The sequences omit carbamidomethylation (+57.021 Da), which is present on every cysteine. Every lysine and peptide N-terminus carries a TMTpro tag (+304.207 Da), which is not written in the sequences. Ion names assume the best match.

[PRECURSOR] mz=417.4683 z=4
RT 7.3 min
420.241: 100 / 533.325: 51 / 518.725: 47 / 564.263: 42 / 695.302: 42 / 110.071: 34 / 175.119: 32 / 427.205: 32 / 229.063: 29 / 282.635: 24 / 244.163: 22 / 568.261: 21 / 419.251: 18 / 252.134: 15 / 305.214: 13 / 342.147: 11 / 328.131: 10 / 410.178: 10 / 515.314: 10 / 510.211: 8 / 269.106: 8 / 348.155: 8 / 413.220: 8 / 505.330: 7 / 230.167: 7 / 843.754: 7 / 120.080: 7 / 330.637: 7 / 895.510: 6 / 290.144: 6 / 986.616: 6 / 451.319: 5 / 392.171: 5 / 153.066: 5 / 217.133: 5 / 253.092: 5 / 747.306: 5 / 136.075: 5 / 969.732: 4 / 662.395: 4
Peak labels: nothing assigned
Suggested sequence: unidentified
Observed mass: 1665.844 Da

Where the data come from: Sample from Homo sapiens. Conditions of this sample: run type: fraction series; material: spinal cord tissue; extract: high-pH reversed-phase peptide fraction; fraction: 05. Cleaved with trypsin. Instrument used: Orbitrap Astral. Fragmentation used: HCD.